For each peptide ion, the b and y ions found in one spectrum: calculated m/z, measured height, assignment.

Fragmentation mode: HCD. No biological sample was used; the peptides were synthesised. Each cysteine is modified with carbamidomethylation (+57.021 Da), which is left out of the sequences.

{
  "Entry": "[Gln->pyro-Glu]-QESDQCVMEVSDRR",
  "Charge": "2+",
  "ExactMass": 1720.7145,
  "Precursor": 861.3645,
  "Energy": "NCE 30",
  "data": [[175.119,14,"y1+"],[241.082,1,"b2+"],[331.220,55,"y2+"],[443.141,7,"b4+"],[446.719,3,"y7++"],[496.253,3,"y8++"],[533.279,3,"y4+"],[571.199,15,"b5+"],[576.268,5,"y9++"],[640.298,100,"y10++"],[697.811,3,"y11++"],[731.230,19,"b6+"],[741.327,17,"y12++"],[830.299,11,"b7+"],[892.431,4,"y7+"],[961.339,4,"b8+"],[1090.382,2,"b9+"],[1189.450,2,"b10+"],[1547.610,2,"b13+"]]
}

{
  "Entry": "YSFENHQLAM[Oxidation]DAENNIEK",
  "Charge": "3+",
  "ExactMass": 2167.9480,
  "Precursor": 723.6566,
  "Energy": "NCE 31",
  "data": [[147.113,40,"y1+"],[251.103,100,"b2+"],[276.155,61,"y2+"],[389.239,24,"y3+"],[389.661,2,"b6++"],[398.171,14,"b3+"],[453.691,18,"b7++"],[503.282,28,"y4+"],[510.233,10,"b8++"],[527.214,3,"b4+"],[540.237,9,"y9++"],[545.751,8,"b9++"],[575.756,4,"y10++"],[617.325,58,"y5+"],[641.257,4,"b5+"],[676.782,10,"b11++"],[746.368,78,"y6+"],[764.857,20,"y13++"],[778.315,21,"b6+"],[817.405,74,"y7+"],[821.878,17,"y14++"],[833.844,2,"b14++"],[886.399,14,"y15++"],[906.374,38,"b7+"],[932.432,89,"y8+"],[959.934,46,"y16++"],[1003.450,55,"y17++"],[1019.458,20,"b8+"],[1079.467,36,"y9+"],[1090.495,24,"b9+"],[1150.505,34,"y10+"],[1237.531,3,"b10+"],[1263.589,19,"y11+"],[1391.647,11,"y12+"]]
}

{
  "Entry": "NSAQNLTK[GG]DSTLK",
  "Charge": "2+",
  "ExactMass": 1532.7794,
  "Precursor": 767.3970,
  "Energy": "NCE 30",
  "data": [[147.113,30,"y1+"],[202.082,62,"b2+"],[260.197,20,"y2+"],[273.119,36,"b3+"],[361.245,11,"y3+"],[401.178,17,"b4+"],[448.277,35,"y4+"],[515.221,12,"b5+"],[563.304,35,"y5+"],[628.305,12,"b6+"],[631.341,10,"y10++"],[666.859,40,"y11++"],[710.376,45,"y12++"],[729.353,8,"b7+"],[805.441,34,"y6+"],[906.489,100,"y7+"],[1019.573,58,"y8+"],[1133.616,87,"y9+"],[1261.675,39,"y10+"],[1332.712,17,"y11+"]]
}